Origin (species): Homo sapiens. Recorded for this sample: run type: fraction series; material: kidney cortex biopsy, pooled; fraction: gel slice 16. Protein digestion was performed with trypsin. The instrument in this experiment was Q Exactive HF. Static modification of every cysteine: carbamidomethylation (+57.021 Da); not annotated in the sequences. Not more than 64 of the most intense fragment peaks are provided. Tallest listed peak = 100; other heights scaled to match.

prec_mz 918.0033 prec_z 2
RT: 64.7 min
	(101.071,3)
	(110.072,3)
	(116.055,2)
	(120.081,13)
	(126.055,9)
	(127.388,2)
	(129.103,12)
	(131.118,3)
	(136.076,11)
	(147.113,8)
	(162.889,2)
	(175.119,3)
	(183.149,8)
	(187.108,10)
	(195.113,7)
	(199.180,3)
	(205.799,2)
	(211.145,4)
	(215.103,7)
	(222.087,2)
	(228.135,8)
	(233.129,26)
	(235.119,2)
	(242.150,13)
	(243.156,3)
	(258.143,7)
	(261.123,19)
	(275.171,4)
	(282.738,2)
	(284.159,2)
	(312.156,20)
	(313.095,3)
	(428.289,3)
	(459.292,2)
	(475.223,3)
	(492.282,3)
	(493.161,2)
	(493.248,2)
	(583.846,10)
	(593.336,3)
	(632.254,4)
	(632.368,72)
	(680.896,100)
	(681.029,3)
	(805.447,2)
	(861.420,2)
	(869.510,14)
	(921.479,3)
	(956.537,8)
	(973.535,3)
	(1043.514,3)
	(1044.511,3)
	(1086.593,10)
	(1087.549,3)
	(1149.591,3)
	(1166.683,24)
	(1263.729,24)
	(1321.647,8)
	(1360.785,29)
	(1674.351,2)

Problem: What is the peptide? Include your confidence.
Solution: DVPYPPPLSPAIEAIQK
Assignment confidence: 99%

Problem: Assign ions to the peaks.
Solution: 101.071 (Q immonium), 129.103 (y1-H2O), 136.076 (Y immonium), 147.113 (y1), 183.149 (internal PL-CO), 187.108 (a2), 195.113 (internal PP), 211.145 (internal PL), 215.103 (b2), 233.129 (internal PY-CO), 242.150 (internal IQ), 258.143 (y2-NH3), 261.123 (internal PY), 275.171 (y2), 284.159 (a3), 312.156 (b3), 459.292 (y4), 475.223 (b4), 492.282 (internal PPPLS), 583.846 (y11++), 632.368 (y12++), 680.896 (y13++), 869.510 (y8), 956.537 (y9), 1166.683 (y11), 1263.729 (y12), 1360.785 (y13)

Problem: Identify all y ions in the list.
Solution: y1, y2, y4, y8, y9, y11, y12 and y13.

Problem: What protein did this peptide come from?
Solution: Prostaglandin reductase 2 (PTGR2, Q8N8N7), residues 262 to 278.